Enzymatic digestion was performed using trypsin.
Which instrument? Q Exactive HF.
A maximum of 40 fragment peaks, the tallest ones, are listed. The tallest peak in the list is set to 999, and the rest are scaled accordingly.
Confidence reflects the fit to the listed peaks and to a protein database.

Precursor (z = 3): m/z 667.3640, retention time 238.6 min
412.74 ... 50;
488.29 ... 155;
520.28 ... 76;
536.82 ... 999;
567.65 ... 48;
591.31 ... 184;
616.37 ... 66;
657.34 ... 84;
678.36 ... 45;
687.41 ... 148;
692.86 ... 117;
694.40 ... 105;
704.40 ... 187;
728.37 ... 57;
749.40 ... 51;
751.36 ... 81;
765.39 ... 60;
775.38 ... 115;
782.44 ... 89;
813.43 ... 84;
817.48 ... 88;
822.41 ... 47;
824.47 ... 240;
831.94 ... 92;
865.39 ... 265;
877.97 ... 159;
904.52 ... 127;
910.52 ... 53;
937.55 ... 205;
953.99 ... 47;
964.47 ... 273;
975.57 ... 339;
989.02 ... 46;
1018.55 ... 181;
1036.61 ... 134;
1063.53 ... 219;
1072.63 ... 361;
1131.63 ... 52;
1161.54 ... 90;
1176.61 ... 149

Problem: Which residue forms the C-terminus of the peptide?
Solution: That is lysine (K).

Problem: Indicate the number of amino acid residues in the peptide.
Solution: Peptide length = 17 residues.

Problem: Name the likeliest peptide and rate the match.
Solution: VAEHWQNVVLHALQEVK, probability 0.99

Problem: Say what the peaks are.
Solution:
ion	m/z
y5+	616.37
y6+	687.41
y7+	824.47
y7++	412.74
y8+	937.55
y9+	1036.61
y13++	782.44
y14+++	567.65
b6+	751.36
b7+	865.39
b8+	964.47
b9+	1063.53
b10+	1176.61
b11++	657.34
b12++	692.86
b13++	749.40
b14++	813.43